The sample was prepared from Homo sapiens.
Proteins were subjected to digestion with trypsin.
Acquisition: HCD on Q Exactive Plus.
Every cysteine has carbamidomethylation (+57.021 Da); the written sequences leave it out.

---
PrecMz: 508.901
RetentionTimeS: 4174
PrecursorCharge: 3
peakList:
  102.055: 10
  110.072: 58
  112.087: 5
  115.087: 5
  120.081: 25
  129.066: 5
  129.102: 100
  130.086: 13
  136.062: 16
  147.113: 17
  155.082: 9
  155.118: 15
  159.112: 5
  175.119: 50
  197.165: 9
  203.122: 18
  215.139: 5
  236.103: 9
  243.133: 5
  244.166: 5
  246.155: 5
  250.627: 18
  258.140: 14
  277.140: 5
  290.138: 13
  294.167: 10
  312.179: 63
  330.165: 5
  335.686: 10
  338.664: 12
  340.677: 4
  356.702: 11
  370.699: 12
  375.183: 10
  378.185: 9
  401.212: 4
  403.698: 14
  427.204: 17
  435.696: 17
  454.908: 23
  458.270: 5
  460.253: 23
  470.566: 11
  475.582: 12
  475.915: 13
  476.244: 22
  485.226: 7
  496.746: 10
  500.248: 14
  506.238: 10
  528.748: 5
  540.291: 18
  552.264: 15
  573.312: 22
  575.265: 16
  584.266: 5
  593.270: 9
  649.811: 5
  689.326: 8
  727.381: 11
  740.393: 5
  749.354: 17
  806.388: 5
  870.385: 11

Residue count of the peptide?
13 residues in total.

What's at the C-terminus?
Arginine, symbol R.

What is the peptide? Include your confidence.
KLESVGS(ph)GM(ox)LDHR (0.98)

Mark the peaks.
y1 +R at 175.119; y2 +H at 312.179; y3 +D at 427.204; y4 +L at 540.291; b4 at 458.270; y2-H2O at 294.167; y8-H3PO4 at 870.385; y8-H3PO4^2 at 435.696; y9-H3PO4^2 at 485.226; y10-H3PO4^2 at 528.748; y11-H3PO4^2 at 593.270; y12-H3PO4^2 at 649.811; b8-H3PO4 at 740.393; b8-H3PO4^2 at 370.699; precursor-H3PO4^3 at 476.244; int(LES) at 330.165; imm E at 102.055; imm H at 110.072; imm R-NH3 at 112.087

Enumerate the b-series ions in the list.
b4.

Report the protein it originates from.
Amyloid-beta A4 precursor protein-binding family A member 2 (APBA2, Q99767), residues 5 to 17.

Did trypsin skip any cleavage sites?
After K1; 1 in total.

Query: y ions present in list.
y1, y2, y3 and y4.